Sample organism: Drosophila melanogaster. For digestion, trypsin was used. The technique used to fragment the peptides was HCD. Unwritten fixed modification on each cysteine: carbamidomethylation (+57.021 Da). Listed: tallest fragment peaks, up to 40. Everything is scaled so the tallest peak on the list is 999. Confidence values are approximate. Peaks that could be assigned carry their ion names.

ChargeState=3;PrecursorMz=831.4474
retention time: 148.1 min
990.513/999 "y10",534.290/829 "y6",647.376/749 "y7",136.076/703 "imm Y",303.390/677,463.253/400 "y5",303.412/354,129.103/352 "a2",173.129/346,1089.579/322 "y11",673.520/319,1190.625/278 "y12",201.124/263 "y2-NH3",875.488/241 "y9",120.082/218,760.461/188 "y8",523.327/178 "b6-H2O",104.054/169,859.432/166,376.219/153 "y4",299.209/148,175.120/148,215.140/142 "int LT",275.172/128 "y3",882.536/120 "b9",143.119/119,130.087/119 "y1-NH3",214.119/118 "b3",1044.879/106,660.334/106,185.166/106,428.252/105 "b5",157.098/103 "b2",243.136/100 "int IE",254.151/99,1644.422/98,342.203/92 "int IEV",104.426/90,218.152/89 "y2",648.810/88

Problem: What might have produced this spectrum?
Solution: GVGLTLIEVAEGYTVDDIIASTGAK
Confidence: 0.99
Other contenders: none

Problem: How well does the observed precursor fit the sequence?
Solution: The calculated m/z is 831.4425, so the error is +5.9 ppm.

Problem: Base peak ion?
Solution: That peak, m/z 990.513, is y10: the last 10 residues (DDIIASTGAK), charge 1+.

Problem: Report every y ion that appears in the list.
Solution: y2, y3, y4, y5, y6, y7, y8, y9, y10, y11 and y12.